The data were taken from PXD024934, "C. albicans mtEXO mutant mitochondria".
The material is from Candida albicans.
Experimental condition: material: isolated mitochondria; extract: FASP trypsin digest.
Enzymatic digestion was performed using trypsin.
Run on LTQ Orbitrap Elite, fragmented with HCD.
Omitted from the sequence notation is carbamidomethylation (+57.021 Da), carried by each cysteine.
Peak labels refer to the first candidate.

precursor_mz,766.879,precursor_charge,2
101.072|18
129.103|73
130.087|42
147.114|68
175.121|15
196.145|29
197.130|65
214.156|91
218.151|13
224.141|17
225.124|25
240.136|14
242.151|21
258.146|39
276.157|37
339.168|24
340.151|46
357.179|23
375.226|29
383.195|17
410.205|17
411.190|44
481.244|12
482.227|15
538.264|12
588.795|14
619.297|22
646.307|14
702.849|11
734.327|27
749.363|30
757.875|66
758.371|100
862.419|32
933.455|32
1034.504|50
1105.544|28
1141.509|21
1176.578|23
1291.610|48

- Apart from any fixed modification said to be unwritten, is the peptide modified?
  Modifications to report: none.

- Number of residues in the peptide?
  Its length is 14 residues.

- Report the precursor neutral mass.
  First m/z − 1.00728, then × 2: 1531.743 Da.

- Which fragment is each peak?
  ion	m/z
y1	147.11
y2	276.16
y3	375.23
y5	619.30
y6	734.33
y7	862.42
y8	933.46
y9	1034.50
y10	1105.54
y11	1176.58
y11^2+	588.80
y12	1291.61
y12^2+	646.31
y13^2+	702.85
b2	242.15
b3	357.18
y1-H2O	129.10
y1-NH3	130.09
y2-H2O	258.15
b2-H2O	224.14
b2-NH3	225.12
b3-H2O	339.17
b3-NH3	340.15
b4-H2O	410.21
b4-NH3	411.19
b5-H2O	481.24
b5-NH3	482.23
b11-NH3	1141.51
a1	101.07
a2	214.16
p-H2O^2+	757.88
p-NH3^2+	758.37

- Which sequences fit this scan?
  1. QLDAATAKDEDVEK, probability 99%

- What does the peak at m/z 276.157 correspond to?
  Peak m/z 276.157 -> y2: the last 2 residues (EK), charge 1+.